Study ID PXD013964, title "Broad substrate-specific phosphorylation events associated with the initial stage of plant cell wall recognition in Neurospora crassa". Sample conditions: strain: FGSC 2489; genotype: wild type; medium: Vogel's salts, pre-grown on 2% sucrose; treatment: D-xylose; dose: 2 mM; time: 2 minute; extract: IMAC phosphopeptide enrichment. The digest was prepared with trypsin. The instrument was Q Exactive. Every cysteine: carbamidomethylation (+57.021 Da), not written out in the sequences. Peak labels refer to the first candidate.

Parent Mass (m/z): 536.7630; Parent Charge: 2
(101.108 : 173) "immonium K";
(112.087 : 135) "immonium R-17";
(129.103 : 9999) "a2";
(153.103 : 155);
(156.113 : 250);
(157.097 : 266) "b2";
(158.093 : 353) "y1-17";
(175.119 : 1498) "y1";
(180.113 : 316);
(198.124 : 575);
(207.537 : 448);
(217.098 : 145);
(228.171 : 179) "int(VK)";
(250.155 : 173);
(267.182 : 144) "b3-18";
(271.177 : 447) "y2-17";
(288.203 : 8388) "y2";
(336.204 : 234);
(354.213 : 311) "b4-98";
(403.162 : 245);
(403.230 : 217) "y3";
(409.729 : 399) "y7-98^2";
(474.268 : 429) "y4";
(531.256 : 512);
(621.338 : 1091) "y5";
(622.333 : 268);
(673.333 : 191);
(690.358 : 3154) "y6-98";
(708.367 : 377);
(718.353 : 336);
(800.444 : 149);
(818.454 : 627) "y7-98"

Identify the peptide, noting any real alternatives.
- GVKS[Phospho]FADLR: 99%

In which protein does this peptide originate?
R3H domain-containing protein (NCU05343, V5IP92), residues 486 to 494.

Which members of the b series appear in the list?
b2.